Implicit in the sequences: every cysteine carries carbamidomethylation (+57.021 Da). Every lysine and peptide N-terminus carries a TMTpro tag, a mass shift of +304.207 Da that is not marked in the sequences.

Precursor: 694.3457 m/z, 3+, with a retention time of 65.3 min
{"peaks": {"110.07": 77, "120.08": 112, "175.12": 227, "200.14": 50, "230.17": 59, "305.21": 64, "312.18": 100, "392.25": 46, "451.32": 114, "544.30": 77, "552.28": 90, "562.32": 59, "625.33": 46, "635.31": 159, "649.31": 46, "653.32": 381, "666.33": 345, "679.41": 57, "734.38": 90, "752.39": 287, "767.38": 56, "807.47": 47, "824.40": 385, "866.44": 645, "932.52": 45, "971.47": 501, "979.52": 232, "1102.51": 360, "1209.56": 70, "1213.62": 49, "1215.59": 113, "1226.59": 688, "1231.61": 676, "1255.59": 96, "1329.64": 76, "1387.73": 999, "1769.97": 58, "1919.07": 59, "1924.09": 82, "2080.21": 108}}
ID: SCTVNIMFGTPQEHR (confidence 99%)
Mods: only the fixed ones
Monoisotopic mass: 2080.0155 Da
Share of listed intensity explained: 57%
Bonds covered: 12 of 14
Observed mass: 2080.015 Da
Ion assignments:
175.12,y1
312.18,y2
666.33,y5
767.38,y6
824.40,y7
971.47,y8
1102.51,y9
1215.59,y10
1329.64,y11
392.25,b1
552.28,b2
653.32,b3
752.39,b4
866.44,b5
979.52,b6
649.31,y5-NH3
635.31,b3-H2O
734.38,b4-H2O
625.33,a3
110.07,immonium H
120.08,immonium F
305.21,whole tag

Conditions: Sampled organism(s): Rattus norvegicus. Sample conditions: material: hippocampus; time: young adult (8 weeks old at start); tmt mix: ethanol gavage and water gavage rats; fraction: 7. The peptides come from proteins digested with trypsin. Measurements were performed with Q Exactive HF as the instrument.